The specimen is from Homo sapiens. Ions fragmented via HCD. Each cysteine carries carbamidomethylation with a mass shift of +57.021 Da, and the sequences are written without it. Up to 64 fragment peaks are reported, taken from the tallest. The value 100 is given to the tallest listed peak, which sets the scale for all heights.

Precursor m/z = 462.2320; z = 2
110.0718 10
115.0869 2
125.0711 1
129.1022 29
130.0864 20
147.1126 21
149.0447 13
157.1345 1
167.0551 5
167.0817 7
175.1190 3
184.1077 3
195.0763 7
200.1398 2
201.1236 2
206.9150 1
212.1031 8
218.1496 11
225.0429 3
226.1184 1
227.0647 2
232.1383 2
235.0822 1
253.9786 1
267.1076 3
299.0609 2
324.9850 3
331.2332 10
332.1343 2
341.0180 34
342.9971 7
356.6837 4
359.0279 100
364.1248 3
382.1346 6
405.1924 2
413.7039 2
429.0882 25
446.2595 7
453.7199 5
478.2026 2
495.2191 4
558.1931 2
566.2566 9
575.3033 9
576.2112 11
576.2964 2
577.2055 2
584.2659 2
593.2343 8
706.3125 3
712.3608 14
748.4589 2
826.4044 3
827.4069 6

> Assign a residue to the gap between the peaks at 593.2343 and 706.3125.
That is a gap of 113.0782, so it matches leucine or isoleucine (L/I) (residue mass 113.0841).

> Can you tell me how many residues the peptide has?
The peptide is 8 residues long.

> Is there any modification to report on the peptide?
No modification to report.

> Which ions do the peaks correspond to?
* 110.0718 = imm. H
* 129.1022 = y1-H2O
* 130.0864 = y1-NH3
* 147.1126 = y1
* 184.1077 = a2
* 195.0763 = b2-NH3
* 200.1398 = y2-H2O
* 201.1236 = y2-NH3
* 212.1031 = b2
* 218.1496 = y2
* 331.2332 = y3
* 332.1343 = b3-NH3
* 356.6837 = y6^2
* 364.1248 = HED-H2O internal
* 382.1346 = HED internal
* 405.1924 = y7-NH3^2
* 413.7039 = y7^2
* 446.2595 = y4
* 453.7199 = prec-NH3^2
* 478.2026 = b4
* 495.2191 = HEDL internal
* 575.3033 = y5
* 593.2343 = b5
* 706.3125 = b6
* 712.3608 = y6
* 826.4044 = y7

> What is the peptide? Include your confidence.
PNHEDLAK
How sure: near certain
Other contenders: -

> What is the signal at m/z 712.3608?
For m/z 712.3608, the assignment is y6: the last 6 residues (HEDLAK), charge 1+.

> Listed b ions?
b2, b4, b5 and b6.

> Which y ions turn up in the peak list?
y1, y2, y3, y4, y5, y6 and y7.

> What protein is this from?
Mast cell carboxypeptidase A (CPA3, P15088), residues 322 to 329.